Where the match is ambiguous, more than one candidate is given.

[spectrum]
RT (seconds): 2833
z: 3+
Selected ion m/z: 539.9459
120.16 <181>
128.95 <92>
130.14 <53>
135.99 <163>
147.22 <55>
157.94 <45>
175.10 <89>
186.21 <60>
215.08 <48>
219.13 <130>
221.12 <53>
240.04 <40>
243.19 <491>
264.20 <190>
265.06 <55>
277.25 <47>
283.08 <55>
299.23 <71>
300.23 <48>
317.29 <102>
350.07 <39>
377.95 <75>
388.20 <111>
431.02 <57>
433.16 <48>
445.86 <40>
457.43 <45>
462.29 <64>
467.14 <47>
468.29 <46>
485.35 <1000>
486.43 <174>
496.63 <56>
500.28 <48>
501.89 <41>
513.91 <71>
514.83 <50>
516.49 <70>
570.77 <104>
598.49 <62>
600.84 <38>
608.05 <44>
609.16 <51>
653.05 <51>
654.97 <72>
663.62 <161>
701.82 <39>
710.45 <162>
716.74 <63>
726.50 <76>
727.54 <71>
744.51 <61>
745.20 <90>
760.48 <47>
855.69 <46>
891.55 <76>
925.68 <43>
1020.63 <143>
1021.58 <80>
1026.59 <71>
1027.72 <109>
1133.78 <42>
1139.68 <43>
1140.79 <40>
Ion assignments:
m/z 175.10: y1
m/z 317.29: y3
m/z 388.20: y4
m/z 485.35: y5
m/z 243.19: y5++
m/z 598.49: y6
m/z 744.51: b6
m/z 891.55: b7
m/z 1020.63: b8
m/z 1133.78: b9
m/z 299.23: y3-H2O
m/z 710.45: y7-NH3
m/z 726.50: b6-H2O
m/z 120.16: Imm-F
m/z 486.43: y5 iso1
m/z 1021.58: b8 iso1
Best hit: VEREETFELPAAAR
Estimated confidence: 0.99
Other contenders: none found
Mods: none; Molecular formula: C70H112N20O24; Precursor mass error: +0.0 ppm

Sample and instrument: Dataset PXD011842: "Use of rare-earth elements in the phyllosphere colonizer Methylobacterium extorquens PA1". The biological material was derived from Methylorubrum extorquens PA1. Conditions of this sample: strain: PA1; material: bacterial cells. Digestion: trypsin. The fragmentation method was HCD, and the measurements were made on Orbitrap Fusion. Fragments were measured at unit resolution, so match them within 0.5 m/z.